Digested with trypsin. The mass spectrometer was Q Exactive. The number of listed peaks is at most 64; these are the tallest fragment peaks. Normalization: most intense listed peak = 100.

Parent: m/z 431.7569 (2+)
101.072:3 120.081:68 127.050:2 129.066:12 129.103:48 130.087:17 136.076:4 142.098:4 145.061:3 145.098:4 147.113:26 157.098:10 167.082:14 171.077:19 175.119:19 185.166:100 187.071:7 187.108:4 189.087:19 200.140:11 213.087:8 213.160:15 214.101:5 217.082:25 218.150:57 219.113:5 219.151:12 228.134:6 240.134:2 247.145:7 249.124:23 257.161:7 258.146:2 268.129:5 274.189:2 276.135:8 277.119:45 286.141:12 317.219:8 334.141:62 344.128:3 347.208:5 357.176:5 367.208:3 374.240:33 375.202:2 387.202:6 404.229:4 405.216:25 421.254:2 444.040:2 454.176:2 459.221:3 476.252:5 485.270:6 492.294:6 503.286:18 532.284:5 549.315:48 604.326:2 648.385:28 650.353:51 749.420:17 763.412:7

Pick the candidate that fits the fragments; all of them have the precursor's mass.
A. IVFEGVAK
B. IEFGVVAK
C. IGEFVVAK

Selected: A, IVFEGVAK.

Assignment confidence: confident, 99%
What each peak is: y(1) at 147.113, y(2) at 218.150, y(3) at 317.219, y(4) at 374.240, y(5) at 503.286, y(6) at 650.353, y(7) at 749.420, b(2) at 213.160, y(1)-18 at 129.103, y(1)-17 at 130.087, y(2)-18 at 200.140, y(5)-18 at 485.270, a(2) at 185.166, internal-GV at 157.098, internal-EG at 187.071, internal-VF-28 at 219.151, internal-GVA at 228.134, internal-VF at 247.145, internal-FE-28 at 249.124, internal-EGV-18 at 268.129, internal-FE at 277.119, internal-EGV at 286.141, internal-FEG at 334.141, internal-EGVA at 357.176, immonium F at 120.081
Likely also present: TDVGAFVR, 2+, precursor 432.73. Ions: y(1) at 175.119, b(2) at 217.082, y(2) at 274.189, y(3) at 421.254, y(4) at 492.294, y(5) at 549.315, y(6) at 648.385, y(7) at 763.412